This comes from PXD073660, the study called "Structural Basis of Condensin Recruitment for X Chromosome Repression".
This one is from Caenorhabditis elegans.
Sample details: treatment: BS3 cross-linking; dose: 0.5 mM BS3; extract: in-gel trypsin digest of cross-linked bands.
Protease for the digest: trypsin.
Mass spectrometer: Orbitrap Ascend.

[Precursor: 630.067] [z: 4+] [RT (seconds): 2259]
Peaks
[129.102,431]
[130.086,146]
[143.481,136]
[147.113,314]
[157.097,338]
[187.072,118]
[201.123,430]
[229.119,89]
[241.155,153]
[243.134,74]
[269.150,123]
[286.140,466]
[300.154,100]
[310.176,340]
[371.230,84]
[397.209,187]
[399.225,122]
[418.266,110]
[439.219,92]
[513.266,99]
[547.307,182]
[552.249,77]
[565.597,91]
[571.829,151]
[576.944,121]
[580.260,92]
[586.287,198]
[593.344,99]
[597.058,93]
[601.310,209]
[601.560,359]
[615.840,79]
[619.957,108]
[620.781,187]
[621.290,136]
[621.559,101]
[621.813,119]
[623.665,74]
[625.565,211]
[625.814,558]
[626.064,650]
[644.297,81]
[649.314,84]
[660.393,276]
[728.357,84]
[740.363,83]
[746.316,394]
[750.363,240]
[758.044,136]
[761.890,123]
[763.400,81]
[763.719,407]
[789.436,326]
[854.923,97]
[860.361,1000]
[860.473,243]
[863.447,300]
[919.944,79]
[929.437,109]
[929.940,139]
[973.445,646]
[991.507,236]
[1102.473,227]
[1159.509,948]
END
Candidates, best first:
- DLKVHSEE(+57.02)YEKNQAEIEATVK (prob. 0.50)
- DLKVHSE(+57.02)EYEKNQAEIEATVK (prob. 0.10)
- D(+57.02)LKVHSEEYEKNQAEIEATVK (prob. 0.10)
- (+57.02)-DLKVHSEEYEKNQAEIEATVK (prob. 0.05)
The peaks do not settle the modification site.
Precursor neutral mass: 2516.239 Da
Fragment matches (first sequence):
m/z 129.102: y1-H2O
m/z 130.086: y1-NH3
m/z 147.113: y1
m/z 201.123: a2
m/z 229.119: b2
m/z 418.266: y4
m/z 547.307: y5
m/z 576.944: b14+++
m/z 593.344: b5
m/z 601.310: y20++++
m/z 601.560: y20++++ 13C
m/z 615.840: y11++
m/z 619.957: b15+++
m/z 625.565: precursor-H2O++++
m/z 625.814: precursor-NH3++++
m/z 626.064: precursor-NH3++++ 13C
m/z 644.297: b10++
m/z 660.393: y6
m/z 761.890: y13++
m/z 763.719: y19+++
m/z 789.436: y7
m/z 854.923: y14++
m/z 860.473: y8
m/z 929.437: b15++
m/z 929.940: b15++ 13C